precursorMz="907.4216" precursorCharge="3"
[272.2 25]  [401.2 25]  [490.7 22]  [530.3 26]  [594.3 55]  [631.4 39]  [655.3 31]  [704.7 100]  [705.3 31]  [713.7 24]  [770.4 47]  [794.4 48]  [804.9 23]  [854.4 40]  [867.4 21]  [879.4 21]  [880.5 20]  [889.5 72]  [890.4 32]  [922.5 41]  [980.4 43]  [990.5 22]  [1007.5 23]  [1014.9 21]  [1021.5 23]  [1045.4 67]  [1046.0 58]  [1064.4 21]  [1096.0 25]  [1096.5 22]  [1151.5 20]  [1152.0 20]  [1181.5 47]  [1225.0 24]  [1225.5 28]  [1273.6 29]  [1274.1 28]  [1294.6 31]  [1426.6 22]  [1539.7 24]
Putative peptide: [+304.2071]-GDM[+15.9949]DQIMESVLC[+57.0215]VQYTEEPR (almost certain, 99%)
PTMs: a TMTpro tag on the N-terminus, oxidation on M3 and carbamidomethylation on C12
Elemental formula: C107[13C]7H183N27[15N]2O41S3
Theoretical neutral mass: 2719.2464 Da
Precursor error: -1.3 ppm
Bonds covered: 12 of 19
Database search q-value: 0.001
Stretches of unproven order: G1-Q5, M7-V10
Matched peaks:
272.2,y2
401.2,y3
490.7,b6++
530.3,y4
631.4,y5
713.7,b10++
770.4,b11++
794.4,y6
867.4,b5
922.5,y7
980.4,b6
1021.5,y8
1045.4,b15++
1096.0,b16++
1151.5,b17-H2O++
1181.5,y9
1225.5,b18++
1273.6,b19++
1294.6,y10
1426.6,b10
1539.7,b11

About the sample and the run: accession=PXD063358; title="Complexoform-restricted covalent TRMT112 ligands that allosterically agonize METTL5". The sample was sourced from Homo sapiens. Sample conditions: strain: Ramos; material: cells; extract: streptavidin enrichment of probe-labelled proteins (protein-directed ABPP); method: TMT multiplex, MS3, Orbitrap; multiplexed conditions: DMSO or competitors FWG-1A, FWG-1B, FWG-2A, FWG-2B (50 µM, 3 h) followed by alkyne probes FWG-3A, FWG-3B, FWG-4A, FWG-4B (10 µM, 1 h); fraction: 05. enzyme=trypsin. The data were collected using CID fragmentation. Fragment masses are of low resolution, good to about 0.5 m/z.